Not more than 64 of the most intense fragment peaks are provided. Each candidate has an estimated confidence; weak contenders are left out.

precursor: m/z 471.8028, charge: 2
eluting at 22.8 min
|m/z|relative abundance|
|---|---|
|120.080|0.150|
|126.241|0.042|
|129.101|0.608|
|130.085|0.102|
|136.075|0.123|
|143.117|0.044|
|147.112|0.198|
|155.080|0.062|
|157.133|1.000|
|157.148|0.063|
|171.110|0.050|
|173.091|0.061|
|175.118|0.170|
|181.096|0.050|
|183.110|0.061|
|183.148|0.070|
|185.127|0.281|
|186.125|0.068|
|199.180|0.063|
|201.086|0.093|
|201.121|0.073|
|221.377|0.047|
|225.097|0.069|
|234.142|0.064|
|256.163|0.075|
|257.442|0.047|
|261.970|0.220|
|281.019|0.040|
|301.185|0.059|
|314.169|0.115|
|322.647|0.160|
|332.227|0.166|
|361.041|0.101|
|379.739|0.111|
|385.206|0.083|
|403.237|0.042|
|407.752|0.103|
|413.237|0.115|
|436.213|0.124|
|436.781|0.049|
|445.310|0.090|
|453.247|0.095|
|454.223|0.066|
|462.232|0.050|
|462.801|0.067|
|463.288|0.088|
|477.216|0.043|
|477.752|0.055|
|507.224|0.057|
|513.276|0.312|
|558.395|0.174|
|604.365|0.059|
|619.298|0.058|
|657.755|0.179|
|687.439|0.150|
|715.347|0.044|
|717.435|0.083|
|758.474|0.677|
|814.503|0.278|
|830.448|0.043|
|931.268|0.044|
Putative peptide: AIAELIK(cam)K
ID confidence: 45%
Could also be: AIAELLK(cam)K, probability 45%
The sequence fits with Ile and with Leu.
Neutral mass: 941.591 Da
Peaks accounted for (top candidate):
- 157.13: a2
- 758.47: y6
- 129.10: y1-H2O
- 185.13: b2
- 147.11: y1
- 558.40: y4
- 332.23: y2
- 687.44: y5
- 314.17: internal IAE
- 379.74: y6^2+
- 130.09: y1-NH3
- 201.09: internal AE
- 445.31: y3
- 463.29: prec-NH3^2+
- 385.21: b4
- 256.16: b3
- 173.09: internal AE-CO

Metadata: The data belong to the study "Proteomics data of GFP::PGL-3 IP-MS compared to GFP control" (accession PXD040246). The sample under study is from Caenorhabditis elegans. Immunoprecipitation-mass spectrometry was used to identify protein components of PGL granules in heat-stressed Caenorhabditis elegans embryos. GFP::PGL-3 was pulled down with GFP-Trap beads from extracts of embryos grown at 26 °C and compared with a GFP-only control pull-down. Recorded for this sample: material: embryos; treatment: heat stress (26 °C); extract: GFP-Trap immunoprecipitation. Digested with trypsin. Acquired on Orbitrap Exploris 480 with HCD.